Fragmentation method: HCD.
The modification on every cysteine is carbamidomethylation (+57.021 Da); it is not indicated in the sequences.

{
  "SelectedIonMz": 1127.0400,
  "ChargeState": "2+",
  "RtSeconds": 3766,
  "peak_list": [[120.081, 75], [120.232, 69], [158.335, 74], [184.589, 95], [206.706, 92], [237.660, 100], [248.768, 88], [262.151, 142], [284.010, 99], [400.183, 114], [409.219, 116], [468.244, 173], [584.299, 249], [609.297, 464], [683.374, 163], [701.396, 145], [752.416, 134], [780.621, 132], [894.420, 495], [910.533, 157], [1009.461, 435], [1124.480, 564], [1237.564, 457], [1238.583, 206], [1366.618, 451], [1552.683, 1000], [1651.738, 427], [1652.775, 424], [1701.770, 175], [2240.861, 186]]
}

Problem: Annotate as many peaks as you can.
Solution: 120.081 imm F, 262.151 y2, 409.219 y3, 584.299 b7-H2O, 609.297 y5, 683.374 b8-H2O, 894.420 y8, 1009.461 y9, 1124.480 y10, 1237.564 y11, 1366.618 y12, 1552.683 y13, 1651.738 y14

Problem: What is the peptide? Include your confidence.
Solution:
1. ALSGSSVVWELDDGLDEAFSR (secure)

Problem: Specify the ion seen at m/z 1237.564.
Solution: m/z 1237.564 is labelled y11, which refers to the last 11 residues (LDDGLDEAFSR), charge 1+.

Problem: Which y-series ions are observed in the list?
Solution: y2, y3, y5, y8, y9, y10, y11, y12, y13 and y14.

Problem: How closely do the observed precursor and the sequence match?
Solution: We calculate m/z 1127.0371, so the error is +2.5 ppm.

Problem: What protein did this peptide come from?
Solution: Low density lipoprotein receptor adapter protein 1 (LDLRAP1, Q5SW96), residues 241 to 261.